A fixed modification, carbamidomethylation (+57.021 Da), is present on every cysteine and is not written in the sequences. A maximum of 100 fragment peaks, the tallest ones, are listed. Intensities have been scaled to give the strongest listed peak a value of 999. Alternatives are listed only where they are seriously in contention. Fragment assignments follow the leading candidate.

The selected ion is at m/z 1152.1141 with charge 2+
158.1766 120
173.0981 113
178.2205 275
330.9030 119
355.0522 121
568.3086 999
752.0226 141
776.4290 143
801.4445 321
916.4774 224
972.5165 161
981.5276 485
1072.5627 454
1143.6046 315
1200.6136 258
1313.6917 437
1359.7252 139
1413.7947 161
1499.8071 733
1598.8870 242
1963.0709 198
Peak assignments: 568.3086 b5 | 801.4445 y7 | 916.4774 y8 | 972.5165 b9-H2O | 981.5276 y18^2 | 1072.5627 y10 | 1143.6046 parent-NH3^2 | 1200.6136 y11 | 1313.6917 y12 | 1499.8071 y14 | 1598.8870 y15
Peptide call: EVLPEHVSVLQGVDLSPDITR
Estimated confidence: 90%
Chemical formula: C101H167N27O34 | Precursor error: -1.4 ppm | Explained intensity: 75% | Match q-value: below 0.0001 | Protein: EPM2A-interacting protein 1 (EPM2AIP1, Q7L775) | Precursor neutral mass: 2302.214 Da | Residues the ladder does not order: E1-L3, P4-E5, S8-V9, G12-V13, L15-R21

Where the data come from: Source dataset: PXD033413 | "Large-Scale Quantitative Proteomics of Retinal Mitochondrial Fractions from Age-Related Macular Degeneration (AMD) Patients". Organism(s): Homo sapiens. Conditions of this sample: material: retinal pigment epithelium, organelle-enriched fraction; clinical group: no AMD (Minnesota Grading System stage 1). Digested with trypsin. The mass spectrometer used for acquisition was Orbitrap Fusion Lumos.